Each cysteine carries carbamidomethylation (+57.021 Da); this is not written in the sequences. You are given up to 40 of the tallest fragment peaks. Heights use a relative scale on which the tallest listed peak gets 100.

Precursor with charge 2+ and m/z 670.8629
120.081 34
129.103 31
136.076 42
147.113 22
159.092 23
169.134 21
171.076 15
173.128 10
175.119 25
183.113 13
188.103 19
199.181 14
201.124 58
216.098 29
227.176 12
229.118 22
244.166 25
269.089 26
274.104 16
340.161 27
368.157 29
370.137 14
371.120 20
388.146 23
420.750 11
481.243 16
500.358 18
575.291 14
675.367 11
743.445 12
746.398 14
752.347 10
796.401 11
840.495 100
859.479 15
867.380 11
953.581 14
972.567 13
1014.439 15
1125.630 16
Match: NTGDLPAGDVLIR
Probability: 99%
Modified residues: none
Chemical formula: C57H97N17O20
Theoretical neutral mass: 1339.7096 Da
Precursor error: +1.2 ppm
Bond coverage: 6 of 12
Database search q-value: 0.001
Order not fixed by the main ion series: N1-T2, G3-D4, A7-D9, V10-I12
Explained peaks:
175.119: y(1)
188.103: a(2)
216.098: b(2)
274.104: internal-TGD
370.137: b(4)-18
371.120: b(4)-17
388.146: b(4)
420.750: y(8)^2
500.358: y(4)
743.445: y(7)
840.495: y(8)
953.581: y(9)
1125.630: y(11)

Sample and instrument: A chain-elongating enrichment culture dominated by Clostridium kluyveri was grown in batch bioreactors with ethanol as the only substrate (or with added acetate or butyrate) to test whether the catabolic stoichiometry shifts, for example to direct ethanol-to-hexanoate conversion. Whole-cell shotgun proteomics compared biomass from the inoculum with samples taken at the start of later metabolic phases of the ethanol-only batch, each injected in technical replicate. Sample conditions: organism: Clostridium kluyveri-dominated enrichment culture; material: cell pellet; medium: mineral medium. The sample was digested using trypsin. How were the spectra acquired? On Q Exactive, using HCD.